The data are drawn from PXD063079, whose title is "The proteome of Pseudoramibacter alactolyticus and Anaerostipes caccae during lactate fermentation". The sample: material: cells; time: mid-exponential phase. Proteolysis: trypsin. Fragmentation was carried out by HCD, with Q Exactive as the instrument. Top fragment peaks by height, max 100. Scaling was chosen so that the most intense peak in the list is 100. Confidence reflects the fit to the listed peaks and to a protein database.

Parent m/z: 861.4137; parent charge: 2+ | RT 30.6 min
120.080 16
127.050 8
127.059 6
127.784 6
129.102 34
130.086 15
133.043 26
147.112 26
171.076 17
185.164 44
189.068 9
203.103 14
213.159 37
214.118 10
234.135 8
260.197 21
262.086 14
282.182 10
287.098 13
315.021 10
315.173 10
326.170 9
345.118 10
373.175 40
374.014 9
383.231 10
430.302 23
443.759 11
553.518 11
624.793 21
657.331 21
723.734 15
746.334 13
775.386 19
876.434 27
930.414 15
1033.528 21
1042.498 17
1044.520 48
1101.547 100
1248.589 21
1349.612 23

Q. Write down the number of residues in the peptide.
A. The peptide is 16 residues long.

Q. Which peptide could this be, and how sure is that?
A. IVC[+57.0215]TM[+15.9949]GPATDDDAVLK
Posterior probability: 99%
Next best: -

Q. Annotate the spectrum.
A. y1-H2O (129.102), y1-NH3 (130.086), imm(C(cam)) (133.043), y1 (147.112), a2 (185.164), b2 (213.159), y2 (260.197), C[+57.0215]T internal (262.086), y4 (430.302), y12 2+ (624.793), y14-H2O 2+ (746.334), y7 (775.386), y8 (876.434), y10 (1044.520), y11 (1101.547), y12 (1248.589), y13 (1349.612)